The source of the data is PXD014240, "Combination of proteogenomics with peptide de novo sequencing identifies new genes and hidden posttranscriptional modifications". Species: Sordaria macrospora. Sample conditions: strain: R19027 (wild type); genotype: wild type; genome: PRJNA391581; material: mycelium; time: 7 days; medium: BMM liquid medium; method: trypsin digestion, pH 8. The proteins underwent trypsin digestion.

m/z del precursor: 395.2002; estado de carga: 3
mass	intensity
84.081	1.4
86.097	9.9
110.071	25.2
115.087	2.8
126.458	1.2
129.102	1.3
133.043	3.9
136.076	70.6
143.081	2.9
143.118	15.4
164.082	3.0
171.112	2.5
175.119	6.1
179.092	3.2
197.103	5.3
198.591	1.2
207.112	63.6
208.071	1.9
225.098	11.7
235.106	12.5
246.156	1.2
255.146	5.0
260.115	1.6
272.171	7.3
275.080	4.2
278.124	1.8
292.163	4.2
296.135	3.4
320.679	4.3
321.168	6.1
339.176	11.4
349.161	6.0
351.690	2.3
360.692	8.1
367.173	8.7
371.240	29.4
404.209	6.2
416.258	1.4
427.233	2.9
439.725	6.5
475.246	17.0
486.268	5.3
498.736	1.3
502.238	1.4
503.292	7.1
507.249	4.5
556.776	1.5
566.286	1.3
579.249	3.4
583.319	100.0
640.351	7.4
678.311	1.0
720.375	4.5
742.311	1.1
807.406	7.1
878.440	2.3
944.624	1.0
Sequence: AYAASHPDVPR
Estimated probability: 0.99
Monoisotopic mass: 1182.5782 Da
Mass error: +0.5 ppm
Matched intensity: 79%
Bonds covered: 10 of 10
From protein: Amidohydrolase 3 domain-containing protein (SMACR_01410, A0A8S8ZXU6)
Position in protein: 112-122
Taxon: Sordaria macrospora
Measured neutral mass: 1182.579 Da
Order not shown by the fragments: none
Assigned peaks:
m/z 110.07: immonium H
m/z 115.09: internal-AA-CO
m/z 136.08: immonium Y
m/z 143.08: internal-AA
m/z 175.12: y1
m/z 197.10: internal-SH-CO
m/z 207.11: a2
m/z 225.10: internal-SH
m/z 235.11: b2
m/z 255.15: y2-NH3
m/z 272.17: y2
m/z 278.12: internal-ASH-H2O
m/z 292.16: y5 2+
m/z 296.14: internal-ASH
m/z 351.69: y6-H2O 2+
m/z 360.69: y6 2+
m/z 367.17: internal-AASH
m/z 371.24: y3
m/z 404.21: y7 2+
m/z 439.73: y8 2+
m/z 475.25: y9 2+
m/z 486.27: y4
m/z 556.78: y10 2+
m/z 566.29: y5-NH3
m/z 583.32: y5
m/z 720.38: y6
m/z 807.41: y7
m/z 878.44: y8